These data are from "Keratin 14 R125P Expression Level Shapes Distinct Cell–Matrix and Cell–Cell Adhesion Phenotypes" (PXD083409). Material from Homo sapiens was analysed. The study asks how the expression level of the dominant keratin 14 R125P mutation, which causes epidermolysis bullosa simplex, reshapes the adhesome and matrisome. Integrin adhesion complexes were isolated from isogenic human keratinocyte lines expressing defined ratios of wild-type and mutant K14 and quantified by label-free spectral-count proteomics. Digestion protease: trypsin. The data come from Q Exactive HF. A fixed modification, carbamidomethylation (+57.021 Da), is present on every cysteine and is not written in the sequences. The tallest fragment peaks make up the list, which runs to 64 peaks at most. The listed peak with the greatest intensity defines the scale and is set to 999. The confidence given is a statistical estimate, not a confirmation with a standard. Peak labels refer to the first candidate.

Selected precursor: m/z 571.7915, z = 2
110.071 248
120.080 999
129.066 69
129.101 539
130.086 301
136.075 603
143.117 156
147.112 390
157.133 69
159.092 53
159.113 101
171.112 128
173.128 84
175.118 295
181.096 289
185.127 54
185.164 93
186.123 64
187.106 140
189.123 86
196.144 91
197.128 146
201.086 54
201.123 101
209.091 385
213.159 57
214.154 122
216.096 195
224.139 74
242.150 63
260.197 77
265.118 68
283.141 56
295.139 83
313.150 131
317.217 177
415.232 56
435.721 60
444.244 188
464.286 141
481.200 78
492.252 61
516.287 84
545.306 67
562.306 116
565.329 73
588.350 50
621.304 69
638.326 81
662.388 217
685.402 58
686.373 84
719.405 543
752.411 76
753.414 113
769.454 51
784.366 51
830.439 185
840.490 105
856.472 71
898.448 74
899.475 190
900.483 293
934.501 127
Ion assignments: 120.08 imm(F), 129.10 y1-H2O, 130.09 y1-NH3, 143.12 int(GI-CO), 147.11 y1, 171.11 int(GI), 181.10 a2, 209.09 b2, 216.10 int(SQ), 260.20 y2, 283.14 int(QGP), 295.14 int(PSQ-H2O), 313.15 int(PSQ), 317.22 y3, 415.23 y8-H2O(2+), 464.29 y4, 481.20 b5, 565.33 y5, 662.39 y6, 719.41 y7, 830.44 y8-NH3, 934.50 y9
Likeliest peptide: [Gln->pyro-Glu]-QPSQGPTFGIK
How sure: fairly high, 90%
Mods: cyclisation to pyroglutamate on the N-terminus | Elemental formula: C52H79N13O16 | Calculated mass: 1141.5768 Da | Explained intensity: 53% | Bonds covered: 8 of 10 | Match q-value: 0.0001 | Protein: C-1-tetrahydrofolate synthase, cytoplasmic (MTHFD1, P11586) | Position in protein: 411-421 | Observed mass: 1141.568 Da